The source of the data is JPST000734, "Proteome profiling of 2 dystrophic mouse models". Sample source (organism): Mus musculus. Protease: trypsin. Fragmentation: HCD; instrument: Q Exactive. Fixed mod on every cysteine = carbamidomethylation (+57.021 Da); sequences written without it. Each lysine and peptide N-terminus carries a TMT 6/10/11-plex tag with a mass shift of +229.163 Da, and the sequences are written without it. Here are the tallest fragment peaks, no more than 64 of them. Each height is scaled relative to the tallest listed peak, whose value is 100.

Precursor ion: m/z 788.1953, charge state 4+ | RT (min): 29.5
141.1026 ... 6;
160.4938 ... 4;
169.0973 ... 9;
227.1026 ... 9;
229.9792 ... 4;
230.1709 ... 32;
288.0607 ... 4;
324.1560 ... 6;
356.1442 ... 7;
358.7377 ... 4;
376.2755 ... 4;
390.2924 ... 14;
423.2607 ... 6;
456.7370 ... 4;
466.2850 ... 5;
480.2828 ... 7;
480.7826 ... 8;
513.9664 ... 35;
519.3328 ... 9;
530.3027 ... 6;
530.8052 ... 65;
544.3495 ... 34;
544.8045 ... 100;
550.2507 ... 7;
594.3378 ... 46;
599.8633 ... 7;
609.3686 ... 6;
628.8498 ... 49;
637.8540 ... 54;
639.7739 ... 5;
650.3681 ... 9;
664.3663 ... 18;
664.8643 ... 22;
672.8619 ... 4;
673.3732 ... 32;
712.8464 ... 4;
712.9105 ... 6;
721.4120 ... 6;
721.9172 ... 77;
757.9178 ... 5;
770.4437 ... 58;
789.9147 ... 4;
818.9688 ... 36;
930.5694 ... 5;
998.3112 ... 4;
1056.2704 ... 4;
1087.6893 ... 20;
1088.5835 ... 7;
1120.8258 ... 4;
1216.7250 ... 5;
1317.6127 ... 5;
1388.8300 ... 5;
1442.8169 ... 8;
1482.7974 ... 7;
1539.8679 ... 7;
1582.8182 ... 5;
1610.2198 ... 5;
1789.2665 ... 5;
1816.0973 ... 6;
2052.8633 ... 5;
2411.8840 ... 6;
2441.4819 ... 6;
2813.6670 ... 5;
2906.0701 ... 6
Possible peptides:
1. KEENEVSAPAPPPEEPNKE(+14.02)K [0.90]
Modifications: methylation on E19; Monoisotopic mass: 3148.7427 Da; Intensity explained: 75%; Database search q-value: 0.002; Source protein: Myosin-binding protein C, slow-type (Mybpc1, Q6P6L5); Location: 7-26; Protein's organism: Mus musculus; Precursor neutral mass: 3148.752 Da; Stretches of unproven order: K1-E2, P9-A10, P13-E14, P16-K18
Ions assigned:
- b5 2+, 544.8045
- y8 2+, 721.9172
- y9 2+, 770.4437
- b7 2+, 637.8540
- b7-H2O 2+, 628.8498
- b6 2+, 594.3378
- y10 2+, 818.9688
- y9 3+, 513.9664
- y5 2+, 544.3495
- b8 2+, 673.3732
- intact tag, 230.1709
- b8-NH3 2+, 664.8643
- y5, 1087.6893
- b8-H2O 2+, 664.3663
- int. AP, 169.0973
- int. PE, 227.1026
- y2, 519.3328
- b4 2+ M+1, 480.7826
- b4 2+, 480.2828
- int. PEE, 356.1442
- int. PPPEE, 550.2507
- y9, 1539.8679
- y6-H2O 2+, 599.8633
- int. PPE, 324.1560
- int. AP-CO, 141.1026
- y8-H2O 2+, 712.9105
- b3 2+, 423.2607
- y6, 1216.7250
- y1, 376.2755
- b2 2+, 358.7377